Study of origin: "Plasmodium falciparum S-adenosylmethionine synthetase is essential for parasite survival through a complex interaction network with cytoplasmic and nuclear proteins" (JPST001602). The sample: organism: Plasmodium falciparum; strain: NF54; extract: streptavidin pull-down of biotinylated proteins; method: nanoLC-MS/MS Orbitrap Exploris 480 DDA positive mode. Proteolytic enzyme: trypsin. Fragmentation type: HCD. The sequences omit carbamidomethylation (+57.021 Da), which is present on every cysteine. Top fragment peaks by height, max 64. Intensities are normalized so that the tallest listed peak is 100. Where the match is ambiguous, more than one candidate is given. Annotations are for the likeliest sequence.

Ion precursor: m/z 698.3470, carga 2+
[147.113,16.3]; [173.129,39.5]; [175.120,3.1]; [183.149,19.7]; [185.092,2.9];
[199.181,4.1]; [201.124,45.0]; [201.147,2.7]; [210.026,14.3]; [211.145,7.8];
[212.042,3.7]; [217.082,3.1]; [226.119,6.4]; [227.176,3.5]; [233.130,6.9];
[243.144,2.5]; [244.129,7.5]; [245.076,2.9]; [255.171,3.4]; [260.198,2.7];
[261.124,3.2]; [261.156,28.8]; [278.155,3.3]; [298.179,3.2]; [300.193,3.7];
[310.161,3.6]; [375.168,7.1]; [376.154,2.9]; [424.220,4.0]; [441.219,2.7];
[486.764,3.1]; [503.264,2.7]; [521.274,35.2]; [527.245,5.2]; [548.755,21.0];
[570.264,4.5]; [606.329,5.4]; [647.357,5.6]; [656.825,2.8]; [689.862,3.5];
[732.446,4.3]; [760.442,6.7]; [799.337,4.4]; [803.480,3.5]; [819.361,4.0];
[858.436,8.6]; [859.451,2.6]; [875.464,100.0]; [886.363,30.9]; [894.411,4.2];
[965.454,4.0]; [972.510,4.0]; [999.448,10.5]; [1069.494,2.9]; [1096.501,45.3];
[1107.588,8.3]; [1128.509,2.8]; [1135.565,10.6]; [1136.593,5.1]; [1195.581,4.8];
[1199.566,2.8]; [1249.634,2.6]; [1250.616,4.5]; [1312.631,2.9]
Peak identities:
- 147.113: y1
- 173.129: a2
- 201.124: b2
- 261.124: y2-17
- 278.155: y2
- 298.179: internal-PIS
- 300.193: b3
- 441.219: y3
- 527.245: internal-PISND
- 548.755: y9(2+)
- 570.264: y4
- 799.337: y6
- 886.363: y7
- 999.448: y8
- 1096.501: y9
- 1195.581: y10
Sequence: SIVPISNDEYMK [near certain]
Modifications: none; Molecular formula: C61H98N14O21S; Share of listed intensity explained: 39%; Cleavages seen: 9 of 11; Order not shown by the fragments: S1-I2, N7-D8